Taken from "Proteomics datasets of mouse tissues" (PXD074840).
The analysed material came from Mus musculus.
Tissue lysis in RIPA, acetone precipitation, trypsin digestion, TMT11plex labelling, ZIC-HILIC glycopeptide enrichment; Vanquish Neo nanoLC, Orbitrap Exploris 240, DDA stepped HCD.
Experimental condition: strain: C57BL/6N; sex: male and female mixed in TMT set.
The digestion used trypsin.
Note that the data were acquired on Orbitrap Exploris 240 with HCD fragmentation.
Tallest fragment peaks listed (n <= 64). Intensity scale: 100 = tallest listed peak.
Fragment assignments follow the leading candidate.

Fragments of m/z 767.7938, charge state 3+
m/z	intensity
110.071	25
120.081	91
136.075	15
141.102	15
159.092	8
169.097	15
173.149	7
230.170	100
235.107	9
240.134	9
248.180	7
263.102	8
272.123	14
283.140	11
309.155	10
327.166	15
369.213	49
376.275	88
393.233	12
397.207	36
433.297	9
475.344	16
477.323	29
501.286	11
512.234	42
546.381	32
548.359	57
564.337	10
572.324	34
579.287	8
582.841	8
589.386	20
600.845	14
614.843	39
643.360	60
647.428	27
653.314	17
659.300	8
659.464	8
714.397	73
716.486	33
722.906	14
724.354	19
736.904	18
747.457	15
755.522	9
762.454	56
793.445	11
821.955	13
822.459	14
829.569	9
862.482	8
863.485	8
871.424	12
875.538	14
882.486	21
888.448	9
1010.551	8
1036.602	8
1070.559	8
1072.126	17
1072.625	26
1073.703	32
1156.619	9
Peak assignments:
376.275: y1 +K(tmt)
546.381: y3 +GL
659.464: y4 +I
716.486: y5 +G
829.569: y6 +L
393.233: b1 +(tmt)-Y
653.314: b3 +ME
724.354: b4 +A
871.424: b5 +F
614.843: b6 2+ +K(tmt)
736.904: b8 2+ +PF
793.445: b9 2+ +L
821.955: b10 2+ +G
120.081: immonium F
136.075: immonium Y
230.170: tag ion
822.459: b10 2+ isotope
Proposed sequence: (tmt)-YMEAFK(tmt)PFLGIGLK(tmt)
Conf.: 0.99
Chemical formula: C103[13C]12H180N19[15N]3O24S
Monoisotopic mass: 2300.3575 Da
Error: +0.9 ppm
Backbone bonds with an ion: 10 of 13
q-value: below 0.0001
From protein: Importin subunit beta-1 (Kpnb1, P70168)
Protein positions: 646-659
Taxon: Mus musculus
Measured neutral mass: 2300.360 Da